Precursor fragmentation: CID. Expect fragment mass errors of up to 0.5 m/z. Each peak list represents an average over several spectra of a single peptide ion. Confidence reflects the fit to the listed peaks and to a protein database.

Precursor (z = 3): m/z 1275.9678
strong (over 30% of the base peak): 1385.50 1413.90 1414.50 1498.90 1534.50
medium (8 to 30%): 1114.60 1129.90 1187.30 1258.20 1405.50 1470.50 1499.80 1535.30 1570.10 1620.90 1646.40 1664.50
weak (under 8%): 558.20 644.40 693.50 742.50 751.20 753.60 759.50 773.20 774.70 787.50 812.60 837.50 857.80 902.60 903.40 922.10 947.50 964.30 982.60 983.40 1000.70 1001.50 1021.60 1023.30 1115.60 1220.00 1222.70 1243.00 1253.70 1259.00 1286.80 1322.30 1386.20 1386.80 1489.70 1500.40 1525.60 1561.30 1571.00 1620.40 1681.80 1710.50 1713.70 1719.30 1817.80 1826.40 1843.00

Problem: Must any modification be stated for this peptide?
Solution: Negative.

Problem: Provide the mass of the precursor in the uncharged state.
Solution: The calculation (m/z − 1.00728) × 3 returns 3824.882 Da.

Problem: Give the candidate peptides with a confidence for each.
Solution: {"VNSAQSTAAGLGPVSLDSNTLENVDVGDLVEGHLQYR": "99%"}

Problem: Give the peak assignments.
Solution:
y(12)++ 693.50
b(8)-NH3 742.50
y(13)++ 751.20
b(8) 759.50
b(9)-H2O 812.60
y(7) 902.60
y(7) iso1 903.40
y(16)++ 922.10
b(11)-H2O 982.60
b(11) 1000.70
y(9) 1114.60
y(9) iso1 1115.60
y(20)++ 1129.90
y(21)++ 1187.30
b(14) 1253.70
y(11) 1286.80
y(25)++ 1385.50
y(26)++ 1413.90
y(27)++ 1470.50
y(28)++ 1498.90
y(29)++ 1534.50
y(30)++ 1570.10
y(31)++ 1620.40
y(16) 1843.00

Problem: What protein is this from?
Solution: Uncharacterized membrane protein C6F6.13c (SPAC607.08c, Q9US10), residues 464 to 500.

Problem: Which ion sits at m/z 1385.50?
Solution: The peak at m/z 1385.50 is assigned to y(25)++, which represents the last 25 residues (PVSLDSNTLENVDVGDLVEGHLQYR), charge 2+.

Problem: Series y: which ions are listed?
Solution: y7, y9, y11, y12, y13, y16, y20, y21, y25, y26, y27, y28, y29, y30 and y31.

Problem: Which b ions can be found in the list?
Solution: b8, b11 and b14.